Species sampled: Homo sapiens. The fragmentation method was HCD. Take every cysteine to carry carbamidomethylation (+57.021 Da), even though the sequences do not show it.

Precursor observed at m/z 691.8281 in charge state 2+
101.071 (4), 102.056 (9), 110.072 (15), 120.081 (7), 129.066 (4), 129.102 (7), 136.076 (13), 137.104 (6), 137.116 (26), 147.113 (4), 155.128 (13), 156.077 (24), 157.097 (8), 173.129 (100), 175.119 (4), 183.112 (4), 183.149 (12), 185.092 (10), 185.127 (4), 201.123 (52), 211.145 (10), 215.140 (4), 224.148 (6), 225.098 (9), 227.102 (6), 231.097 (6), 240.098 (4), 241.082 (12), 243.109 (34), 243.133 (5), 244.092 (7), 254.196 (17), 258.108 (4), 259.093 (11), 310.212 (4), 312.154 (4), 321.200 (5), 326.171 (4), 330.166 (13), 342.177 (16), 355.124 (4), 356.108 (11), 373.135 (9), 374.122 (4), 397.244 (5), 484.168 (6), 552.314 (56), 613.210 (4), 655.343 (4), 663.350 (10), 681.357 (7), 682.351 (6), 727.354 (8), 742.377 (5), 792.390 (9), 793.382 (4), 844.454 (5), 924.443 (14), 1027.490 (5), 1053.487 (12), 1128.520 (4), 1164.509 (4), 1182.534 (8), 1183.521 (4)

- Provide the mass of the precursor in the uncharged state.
  Multiplying (m/z − 1.00728) by 2 gives a neutral mass of 1381.642 Da.

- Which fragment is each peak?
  {"y1 +H": 156.077, "y2 +S": 243.109, "y3 +V": 342.177, "y5 +PI": 552.314, "y6 +E": 681.357, "y8 +DQ": 924.443, "y9 +E": 1053.487, "y10 +E": 1182.534, "b2 +SL": 201.123, "b3 +E": 330.166, "y2-H2O": 225.098, "y6-H2O": 663.350, "y7-NH3": 792.390, "y10-H2O": 1164.509, "b2-H2O": 183.112, "b3-H2O": 312.154, "a2": 173.129, "int PI-CO": 183.149, "int PI": 211.145, "int LE-CO": 215.140, "int EP": 227.102, "int EE-CO": 231.097, "int QE-H2O": 240.098, "int EE-H2O": 241.082, "int LE": 243.133, "int DQ": 244.092, "int QE": 258.108, "int EE": 259.093, "int PIV": 310.212, "int EDQ-H2O": 355.124, "int EED-H2O": 356.108, "int EDQ": 373.135, "int EED": 374.122, "int PIVS": 397.244, "Imm-Q": 101.071, "Imm-E": 102.056, "Imm-H": 110.072}

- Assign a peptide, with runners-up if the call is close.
  SLEEDQEPIVSH
Match confidence: 99%
Also possible: none found

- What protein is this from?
  Elongin-A (ELOA, Q14241), residues 196 to 207.

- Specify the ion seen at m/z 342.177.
  m/z 342.177 is due to y3, that is, the last 3 residues (VSH), charge 1+.

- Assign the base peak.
  Ion a2 is the peak at m/z 173.129: the first 2 residues (SL), charge 1+, minus CO.